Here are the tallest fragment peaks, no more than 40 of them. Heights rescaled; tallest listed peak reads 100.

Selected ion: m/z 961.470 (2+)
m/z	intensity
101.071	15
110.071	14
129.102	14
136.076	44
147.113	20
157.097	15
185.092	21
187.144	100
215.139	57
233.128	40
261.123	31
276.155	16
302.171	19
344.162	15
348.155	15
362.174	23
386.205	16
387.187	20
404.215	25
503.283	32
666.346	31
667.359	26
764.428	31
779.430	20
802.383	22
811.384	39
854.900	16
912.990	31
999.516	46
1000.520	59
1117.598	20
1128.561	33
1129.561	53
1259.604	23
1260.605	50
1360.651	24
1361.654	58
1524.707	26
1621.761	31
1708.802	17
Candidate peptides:
#1 TISPYTMEGYLYVQEK, 0.99
Molecular formula: C88H132N18O28S; Calculated mass: 1920.9179 Da; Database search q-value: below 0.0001; From protein: Rho GTPase-activating protein 26 (Arhgap26, Q6ZQ82); Taxon: Mus musculus; Residues the ladder does not order: T1-I2, P4-Y5, G9-Y10
Assignments: 101.071 (Imm-Q) | 129.102 (y1-H2O) | 136.076 (Imm-Y) | 147.113 (y1) | 157.097 (internal-SP-CO) | 185.092 (internal-SP) | 187.144 (a2) | 215.139 (b2) | 233.128 (internal-PY-CO) | 261.123 (internal-PY) | 276.155 (y2) | 302.171 (b3) | 344.162 (internal-PYT-H2O) | 348.155 (internal-SPY) | 362.174 (internal-PYT) | 386.205 (y3-H2O) | 387.187 (y3-NH3) | 404.215 (y3) | 503.283 (y4) | 666.346 (y5) | 779.430 (y6) | 999.516 (y8) | 1128.561 (y9) | 1259.604 (y10) | 1360.651 (y11)

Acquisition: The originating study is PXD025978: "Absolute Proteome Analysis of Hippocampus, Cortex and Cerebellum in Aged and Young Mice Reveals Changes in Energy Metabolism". The sample was prepared from Mus musculus. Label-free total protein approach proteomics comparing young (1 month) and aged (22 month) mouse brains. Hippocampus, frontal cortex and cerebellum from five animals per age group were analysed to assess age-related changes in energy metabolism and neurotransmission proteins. Sample details: strain: C57BL/10J; extract: SDS lysate, MED FASP LysC and trypsin digest. Enzyme used for proteolysis: trypsin. Fragmentation by HCD; spectra measured on Q Exactive HF.